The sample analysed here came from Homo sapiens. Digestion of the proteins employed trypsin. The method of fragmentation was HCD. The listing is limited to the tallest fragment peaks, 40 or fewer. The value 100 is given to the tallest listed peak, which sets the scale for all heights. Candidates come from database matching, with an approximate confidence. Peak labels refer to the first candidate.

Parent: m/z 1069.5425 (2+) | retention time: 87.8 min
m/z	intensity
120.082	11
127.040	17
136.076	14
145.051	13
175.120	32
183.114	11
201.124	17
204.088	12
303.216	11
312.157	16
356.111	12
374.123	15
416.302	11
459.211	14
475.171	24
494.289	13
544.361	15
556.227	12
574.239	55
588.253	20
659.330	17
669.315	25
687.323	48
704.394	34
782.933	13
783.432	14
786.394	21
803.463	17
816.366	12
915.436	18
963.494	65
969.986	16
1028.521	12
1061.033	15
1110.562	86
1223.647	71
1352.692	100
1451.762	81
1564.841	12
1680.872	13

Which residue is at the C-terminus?
R (arginine).

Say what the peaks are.
1352.692 (y11); 1110.562 (y9); 1451.762 (y12); 1223.647 (y10); 963.494 (y8); 574.239 (b5); 687.323 (b6); 704.394 (y6); 175.120 (y1); 669.315 (b6-H2O); 475.171 (internal TEED); 786.394 (b7); 915.436 (b8); 803.463 (y7); 201.124 (b2); 659.330 (a6); 312.157 (b3-H2O); 544.361 (y5); 1061.033 (parent-NH3(2+)); 374.123 (internal EED); 783.432 (y13(2+) iso1); 459.211 (b4); 782.933 (y13(2+)); 1028.521 (b9); 556.227 (b5-H2O); 1564.841 (y13); 356.111 (internal EED-H2O); 183.114 (b2-H2O); 416.302 (y3); 303.216 (y2); 120.082 (F immonium)

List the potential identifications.
1) VTEEDIVELFC[+57.0215]VC[+57.0215]GALKR [very high, 99%]

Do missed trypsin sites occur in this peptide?
Number missed: 1, directly after K17.

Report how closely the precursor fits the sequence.
Computed m/z 1069.5347, giving +7.3 ppm error.

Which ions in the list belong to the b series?
b2, b4, b5, b6, b7, b8 and b9.

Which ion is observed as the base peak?
m/z 1352.692 is identified as y11, representing the last 11 residues (ELFCVCGALKR), charge 1+.